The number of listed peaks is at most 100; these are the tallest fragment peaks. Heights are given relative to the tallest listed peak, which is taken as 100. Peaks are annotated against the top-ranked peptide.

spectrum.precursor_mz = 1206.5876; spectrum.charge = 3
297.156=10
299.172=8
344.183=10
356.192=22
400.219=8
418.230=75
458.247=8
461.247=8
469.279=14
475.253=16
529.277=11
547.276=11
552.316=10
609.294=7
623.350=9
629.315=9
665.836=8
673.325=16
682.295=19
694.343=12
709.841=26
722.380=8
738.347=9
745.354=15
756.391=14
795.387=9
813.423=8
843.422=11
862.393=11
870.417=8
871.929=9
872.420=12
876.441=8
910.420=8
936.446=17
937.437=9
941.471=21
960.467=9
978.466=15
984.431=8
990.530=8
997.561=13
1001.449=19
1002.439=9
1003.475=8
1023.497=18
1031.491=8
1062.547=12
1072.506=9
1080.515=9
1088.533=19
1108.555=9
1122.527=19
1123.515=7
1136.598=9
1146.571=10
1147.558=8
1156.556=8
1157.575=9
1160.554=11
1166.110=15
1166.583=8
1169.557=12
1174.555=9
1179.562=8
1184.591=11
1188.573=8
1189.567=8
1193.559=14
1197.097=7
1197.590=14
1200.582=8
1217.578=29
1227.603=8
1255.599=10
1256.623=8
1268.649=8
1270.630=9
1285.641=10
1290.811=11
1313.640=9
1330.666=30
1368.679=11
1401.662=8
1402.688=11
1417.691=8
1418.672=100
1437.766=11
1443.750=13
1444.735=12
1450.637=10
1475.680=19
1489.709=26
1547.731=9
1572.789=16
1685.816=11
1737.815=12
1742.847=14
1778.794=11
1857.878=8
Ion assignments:
418.230  y4
547.276  y5
694.343  y6
936.446  y8
1122.527  y9
1193.559  y10
1418.672  y12
709.841  y12 2+
1489.709  y13
745.354  y13 2+
1685.816  y15
843.422  y15 2+
1742.847  y16
871.929  y16 2+
1857.878  y17
1023.497  y19 2+
356.192  b3
469.279  b4
756.391  b7
813.423  b8
941.471  b9
1088.533  b10
1217.578  b11
1330.666  b12
1443.750  b13
1572.789  b14
400.219  y4-H2O
1401.662  y12-NH3
1256.623  y23-H2O 2+
552.316  b5-H2O
623.350  b6-H2O
1313.640  b12-NH3
1200.582  p-H2O 3+
297.156  internal APQ
299.172  internal GQI
Likeliest peptide: (cam)-IGQITADGQFEILESTDGPVAPQAWNQFEPSSK, possible
Precursor neutral mass: 3616.741 Da

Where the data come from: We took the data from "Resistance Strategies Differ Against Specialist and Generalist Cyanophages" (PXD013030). Sample conditions: organism: Synechococcus; treatment: cyanophage infection. Cleaved with trypsin. Data were collected with HCD fragmentation on Q Exactive.